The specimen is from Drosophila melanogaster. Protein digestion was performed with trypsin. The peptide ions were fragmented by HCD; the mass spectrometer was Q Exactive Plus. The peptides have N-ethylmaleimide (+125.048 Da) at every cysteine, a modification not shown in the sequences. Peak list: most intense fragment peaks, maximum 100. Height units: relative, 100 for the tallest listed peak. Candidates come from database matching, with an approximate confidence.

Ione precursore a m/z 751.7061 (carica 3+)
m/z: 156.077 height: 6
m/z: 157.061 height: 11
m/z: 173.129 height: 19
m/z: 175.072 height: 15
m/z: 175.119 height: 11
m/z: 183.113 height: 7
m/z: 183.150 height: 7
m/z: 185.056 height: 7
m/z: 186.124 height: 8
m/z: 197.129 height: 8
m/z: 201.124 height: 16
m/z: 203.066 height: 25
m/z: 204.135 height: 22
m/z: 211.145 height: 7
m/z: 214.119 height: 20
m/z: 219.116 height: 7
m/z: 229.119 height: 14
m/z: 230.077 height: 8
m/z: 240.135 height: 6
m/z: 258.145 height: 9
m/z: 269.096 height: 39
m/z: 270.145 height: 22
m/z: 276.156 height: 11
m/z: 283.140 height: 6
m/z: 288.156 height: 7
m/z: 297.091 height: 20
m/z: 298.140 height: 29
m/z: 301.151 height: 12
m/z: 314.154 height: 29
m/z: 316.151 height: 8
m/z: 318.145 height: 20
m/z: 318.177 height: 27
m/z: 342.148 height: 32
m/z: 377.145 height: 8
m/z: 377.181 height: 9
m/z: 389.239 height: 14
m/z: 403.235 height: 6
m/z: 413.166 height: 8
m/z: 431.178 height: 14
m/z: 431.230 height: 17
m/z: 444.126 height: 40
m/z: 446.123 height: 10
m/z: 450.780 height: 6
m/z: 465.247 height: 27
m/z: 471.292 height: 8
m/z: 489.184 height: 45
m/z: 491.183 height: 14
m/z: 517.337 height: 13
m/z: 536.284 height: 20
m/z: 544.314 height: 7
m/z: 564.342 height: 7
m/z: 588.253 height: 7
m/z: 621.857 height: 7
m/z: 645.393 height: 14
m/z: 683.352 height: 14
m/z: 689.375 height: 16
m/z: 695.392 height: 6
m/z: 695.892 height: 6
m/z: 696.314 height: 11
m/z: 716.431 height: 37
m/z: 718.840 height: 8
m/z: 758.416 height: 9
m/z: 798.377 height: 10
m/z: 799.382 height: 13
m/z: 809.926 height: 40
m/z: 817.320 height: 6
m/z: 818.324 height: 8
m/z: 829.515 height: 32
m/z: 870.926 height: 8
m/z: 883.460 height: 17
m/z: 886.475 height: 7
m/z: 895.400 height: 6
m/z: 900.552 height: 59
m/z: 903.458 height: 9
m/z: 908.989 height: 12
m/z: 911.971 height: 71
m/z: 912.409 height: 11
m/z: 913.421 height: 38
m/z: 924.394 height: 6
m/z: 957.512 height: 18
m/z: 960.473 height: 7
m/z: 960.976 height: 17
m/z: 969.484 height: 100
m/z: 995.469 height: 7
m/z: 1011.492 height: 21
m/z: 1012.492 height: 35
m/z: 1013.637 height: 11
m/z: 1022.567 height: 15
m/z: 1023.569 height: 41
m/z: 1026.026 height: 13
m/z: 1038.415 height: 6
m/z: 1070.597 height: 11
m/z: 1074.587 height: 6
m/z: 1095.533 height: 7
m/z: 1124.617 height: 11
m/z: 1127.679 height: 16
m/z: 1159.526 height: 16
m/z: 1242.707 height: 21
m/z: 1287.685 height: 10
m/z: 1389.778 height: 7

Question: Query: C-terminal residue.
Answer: Lysine, written K.

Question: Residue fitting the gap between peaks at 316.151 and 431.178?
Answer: The match is aspartate (D): gap 115.027, residue mass 115.027.

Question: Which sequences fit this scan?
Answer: N(deam)SIDGFDNFDNIALAQKLEK
Probability correct: 0.95
Not ruled out: nothing close

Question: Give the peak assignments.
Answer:
* 276.156 = y2
* 389.239 = y3
* 517.337 = y4
* 645.393 = y5
* 716.431 = y6
* 829.515 = y7
* 900.552 = y8
* 450.780 = y8²⁺
* 1013.637 = y9
* 1127.679 = y10
* 564.342 = y10²⁺
* 1242.707 = y11
* 621.857 = y11²⁺
* 1389.778 = y12
* 695.392 = y12²⁺
* 809.926 = y14²⁺
* 883.460 = y15²⁺
* 911.971 = y16²⁺
* 969.484 = y17²⁺
* 1026.026 = y18²⁺
* 203.066 = b2
* 316.151 = b3
* 431.178 = b4
* 258.145 = y2-H2O
* 903.458 = y16-NH3²⁺
* 960.473 = y17-H2O²⁺
* 960.976 = y17-NH3²⁺
* 185.056 = b2-H2O
* 298.140 = b3-H2O
* 413.166 = b4-H2O
* 175.072 = a2
* 288.156 = a3
* 377.145 = internal FDN
* 695.892 = y12²⁺ iso1